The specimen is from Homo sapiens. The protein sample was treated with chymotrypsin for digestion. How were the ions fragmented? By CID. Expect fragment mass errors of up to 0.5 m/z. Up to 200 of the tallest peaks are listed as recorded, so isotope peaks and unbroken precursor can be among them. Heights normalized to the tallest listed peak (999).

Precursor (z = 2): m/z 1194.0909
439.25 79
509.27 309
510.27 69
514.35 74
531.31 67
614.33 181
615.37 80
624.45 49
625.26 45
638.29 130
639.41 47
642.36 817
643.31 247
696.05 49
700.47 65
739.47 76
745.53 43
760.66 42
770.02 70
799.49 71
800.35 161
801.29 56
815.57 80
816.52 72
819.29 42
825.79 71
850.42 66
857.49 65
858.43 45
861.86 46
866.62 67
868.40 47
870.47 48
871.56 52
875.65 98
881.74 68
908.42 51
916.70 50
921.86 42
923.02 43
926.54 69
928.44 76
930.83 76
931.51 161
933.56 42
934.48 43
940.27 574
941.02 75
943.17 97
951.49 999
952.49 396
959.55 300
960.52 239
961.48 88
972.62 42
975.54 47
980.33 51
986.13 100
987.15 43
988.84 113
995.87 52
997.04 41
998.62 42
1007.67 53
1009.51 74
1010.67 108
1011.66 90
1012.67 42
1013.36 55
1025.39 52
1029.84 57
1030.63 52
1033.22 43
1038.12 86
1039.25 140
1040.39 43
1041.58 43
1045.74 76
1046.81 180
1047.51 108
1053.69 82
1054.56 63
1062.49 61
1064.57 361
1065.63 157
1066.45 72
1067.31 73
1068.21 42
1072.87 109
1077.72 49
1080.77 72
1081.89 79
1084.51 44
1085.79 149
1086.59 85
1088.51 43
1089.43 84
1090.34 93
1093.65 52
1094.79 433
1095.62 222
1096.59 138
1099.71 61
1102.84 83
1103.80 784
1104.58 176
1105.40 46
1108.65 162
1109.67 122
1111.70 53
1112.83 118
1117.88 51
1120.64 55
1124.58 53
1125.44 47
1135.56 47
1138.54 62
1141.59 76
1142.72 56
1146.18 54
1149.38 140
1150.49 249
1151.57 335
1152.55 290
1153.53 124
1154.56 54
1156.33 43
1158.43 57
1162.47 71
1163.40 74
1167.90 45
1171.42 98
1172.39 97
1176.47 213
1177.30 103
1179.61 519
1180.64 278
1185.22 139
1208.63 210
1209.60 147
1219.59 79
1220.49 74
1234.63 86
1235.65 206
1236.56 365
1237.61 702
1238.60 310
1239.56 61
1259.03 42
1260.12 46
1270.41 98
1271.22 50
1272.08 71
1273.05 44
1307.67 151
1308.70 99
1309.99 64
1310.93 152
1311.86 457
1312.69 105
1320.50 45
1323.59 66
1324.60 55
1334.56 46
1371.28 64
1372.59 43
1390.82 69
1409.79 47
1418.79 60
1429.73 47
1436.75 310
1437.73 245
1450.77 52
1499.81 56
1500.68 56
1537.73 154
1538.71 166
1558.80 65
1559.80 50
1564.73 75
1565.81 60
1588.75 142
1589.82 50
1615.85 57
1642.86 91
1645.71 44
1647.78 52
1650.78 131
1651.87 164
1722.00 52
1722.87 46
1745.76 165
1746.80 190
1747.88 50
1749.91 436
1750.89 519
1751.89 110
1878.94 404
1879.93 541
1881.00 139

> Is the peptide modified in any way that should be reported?
No, none to report.

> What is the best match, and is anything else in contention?
RGVGGSQPPDIDKTELVEPTEY [confident, 99%]

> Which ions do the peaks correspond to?
509.27: y4; 510.27: y4 13C; 514.35: b6; 614.33: a7; 638.29: y5; 639.41: y5 13C; 642.36: b7; 643.31: b7 13C; 739.47: b8; 850.42: y7; 875.65: b17^2; 933.56: b10-H2O; 934.48: b10-NH3; 940.27: b18^2; 951.49: b10; 952.49: b10 13C; 1038.12: y19^2; 1039.25: b20^2; 1047.51: b11-NH3; 1062.49: y9-H2O; 1064.57: b11; 1065.63: b11 13C; 1103.80: b21^2; 1179.61: b12; 1180.64: b12 13C; 1185.22: precursor-H2O^2; 1208.63: y10; 1209.60: y10 13C; 1307.67: b13; 1308.70: b13 13C; 1323.59: y11; 1324.60: y11 13C; 1390.82: b14-H2O; 1418.79: y12-H2O; 1436.75: y12; 1437.73: y12 13C; 1537.73: b15; 1538.71: b15 13C; 1650.78: b16; 1651.87: b16 13C; 1745.76: y15; 1746.80: y15 13C; 1749.91: b17; 1750.89: b17 13C; 1878.94: b18; 1879.93: b18 13C